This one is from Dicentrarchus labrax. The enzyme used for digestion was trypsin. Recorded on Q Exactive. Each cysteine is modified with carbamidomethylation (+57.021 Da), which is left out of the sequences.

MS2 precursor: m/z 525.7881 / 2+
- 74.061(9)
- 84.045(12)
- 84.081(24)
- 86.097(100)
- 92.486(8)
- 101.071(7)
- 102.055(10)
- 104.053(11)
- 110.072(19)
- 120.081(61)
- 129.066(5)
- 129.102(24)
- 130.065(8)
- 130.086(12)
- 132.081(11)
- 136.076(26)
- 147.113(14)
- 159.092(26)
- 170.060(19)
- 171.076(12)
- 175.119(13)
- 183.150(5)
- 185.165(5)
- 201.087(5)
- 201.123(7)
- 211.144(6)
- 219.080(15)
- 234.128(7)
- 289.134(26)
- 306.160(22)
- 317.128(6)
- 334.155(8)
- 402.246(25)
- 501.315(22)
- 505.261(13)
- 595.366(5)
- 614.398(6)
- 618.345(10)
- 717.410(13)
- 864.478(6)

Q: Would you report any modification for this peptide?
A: The answer is no.

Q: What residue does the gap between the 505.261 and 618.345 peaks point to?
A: Subtraction gives 113.084, which matches the residue mass of leucine or isoleucine (L/I) (113.084).

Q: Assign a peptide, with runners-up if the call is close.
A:
1) WFVLTQEK (prob. 90%)

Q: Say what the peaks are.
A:
- 74.06: imm. T
- 84.05: imm. E-H2O
- 84.08: imm. K-NH3
- 86.10: imm. L/I
- 101.07: imm. Q
- 102.06: imm. E
- 120.08: imm. F
- 129.10: y_1-H2O
- 130.09: y_1-NH3
- 147.11: y_1
- 159.09: imm. W
- 306.16: a_2
- 334.16: b_2
- 505.26: y_4
- 618.35: y_5
- 717.41: y_6
- 864.48: y_7

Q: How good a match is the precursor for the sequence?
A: The deviation from the calculated m/z of 525.7846 is +6.7 ppm.

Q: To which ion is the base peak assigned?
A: The m/z 86.097 peak is imm. L/I, meaning the immonium ion of leucine or isoleucine.